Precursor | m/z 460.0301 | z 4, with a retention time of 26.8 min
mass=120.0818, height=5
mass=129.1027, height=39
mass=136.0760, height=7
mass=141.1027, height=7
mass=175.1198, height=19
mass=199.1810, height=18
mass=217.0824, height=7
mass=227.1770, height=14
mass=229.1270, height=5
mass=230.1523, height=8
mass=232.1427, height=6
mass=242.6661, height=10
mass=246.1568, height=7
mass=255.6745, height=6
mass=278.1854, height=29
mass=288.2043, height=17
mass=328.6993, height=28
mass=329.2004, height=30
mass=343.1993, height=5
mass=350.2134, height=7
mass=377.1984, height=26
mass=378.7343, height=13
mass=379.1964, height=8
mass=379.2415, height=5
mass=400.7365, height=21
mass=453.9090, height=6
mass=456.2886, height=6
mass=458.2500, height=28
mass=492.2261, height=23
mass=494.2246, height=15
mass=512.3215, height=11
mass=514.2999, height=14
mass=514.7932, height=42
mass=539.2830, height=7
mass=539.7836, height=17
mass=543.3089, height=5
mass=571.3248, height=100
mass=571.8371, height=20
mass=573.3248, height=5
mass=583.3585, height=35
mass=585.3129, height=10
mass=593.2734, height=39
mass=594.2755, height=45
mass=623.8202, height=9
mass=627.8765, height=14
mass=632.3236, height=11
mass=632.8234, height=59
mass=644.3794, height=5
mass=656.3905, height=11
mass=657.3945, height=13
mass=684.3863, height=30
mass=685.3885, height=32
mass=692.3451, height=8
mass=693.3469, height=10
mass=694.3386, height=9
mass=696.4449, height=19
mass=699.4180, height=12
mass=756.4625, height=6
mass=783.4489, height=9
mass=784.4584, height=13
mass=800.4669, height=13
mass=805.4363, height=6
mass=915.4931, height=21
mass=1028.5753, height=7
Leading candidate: VGKNIAILLDTKGPEIR [fairly confident] / IGKNVAILLDTKGPEIR [doubtful]
Different peptides fit this precursor.
Theoretical neutral mass: 1836.0833 Da; Mass error: +4.4 ppm; Cleavages seen: 11 of 16; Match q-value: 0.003; Measured neutral mass: 1836.091 Da
Annotated peaks, assuming the first:
a2: 129.1027
y1: 175.1198
y2: 288.2043
y6^2: 350.2134
y7^2: 400.7365
y8^2: 458.2500
b5: 512.3215
y4: 514.2999
y9^2: 514.7932
y5: 571.3248
b6: 583.3585
y11^2: 627.8765
b7: 696.4449
y6: 699.4180
y7: 800.4669
y8: 915.4931
y9: 1028.5753
Probably mixed in: LWREVVTDMAR, 3+, precursor 459.25. Ions: y2 246.1568, y3 377.1984, y4 492.2261, b4 585.3129, y5 593.2734, b5 684.3863, y6 692.3451

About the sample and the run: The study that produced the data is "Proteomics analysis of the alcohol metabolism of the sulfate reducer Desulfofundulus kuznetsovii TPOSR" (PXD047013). The sample is from Desulfofundulus sp. TPOSR. Experimental condition: strain: TPOSR (DSM 110707); genome: GCF_011393055.1; material: cells; treatment: lactate (20 mM) as electron donor; time: mid-exponential phase. Protease used: trypsin. Instrument used: Orbitrap Exploris 480. Fragmentation used: HCD.